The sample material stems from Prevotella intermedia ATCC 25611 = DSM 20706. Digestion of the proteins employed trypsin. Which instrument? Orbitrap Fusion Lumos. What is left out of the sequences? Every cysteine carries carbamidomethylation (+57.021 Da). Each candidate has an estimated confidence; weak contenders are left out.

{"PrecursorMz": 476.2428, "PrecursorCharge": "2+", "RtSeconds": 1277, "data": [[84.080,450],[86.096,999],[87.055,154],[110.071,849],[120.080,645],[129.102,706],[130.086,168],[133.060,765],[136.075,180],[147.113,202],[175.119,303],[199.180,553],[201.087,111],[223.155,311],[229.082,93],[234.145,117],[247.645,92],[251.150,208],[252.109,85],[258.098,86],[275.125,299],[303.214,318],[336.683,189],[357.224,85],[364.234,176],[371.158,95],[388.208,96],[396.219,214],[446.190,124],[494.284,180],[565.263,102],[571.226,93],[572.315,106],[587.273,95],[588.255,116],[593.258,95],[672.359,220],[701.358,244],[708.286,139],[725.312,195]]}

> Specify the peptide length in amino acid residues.
Residues: 8.

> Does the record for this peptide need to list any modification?
None.

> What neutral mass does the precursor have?
A neutral mass of 950.471 Da follows from (m/z − 1.00728) × 2.

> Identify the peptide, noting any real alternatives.
LIHHNGFN
Reliability: 98%

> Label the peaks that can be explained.
86.096 L/I immonium, 87.055 N immonium, 110.071 H immonium, 120.080 F immonium, 133.060 y1, 199.180 a2, 251.150 b4++, 252.109 internal HN, 275.125 internal HH, 336.683 b6++, 364.234 b3, 388.208 internal IHH, 446.190 internal HHNG, 571.226 y5-NH3, 588.255 y5, 672.359 b6, 708.286 y6-NH3, 725.312 y6

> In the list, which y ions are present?
y1, y5 and y6.

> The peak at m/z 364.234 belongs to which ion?
m/z 364.234 corresponds to b3, i.e. the first 3 residues (LIH), charge 1+.

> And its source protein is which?
L-threonine 3-dehydrogenase (PI172_0022, A0AAD1BG63), residues 246 to 253 (shared; other genes: 6).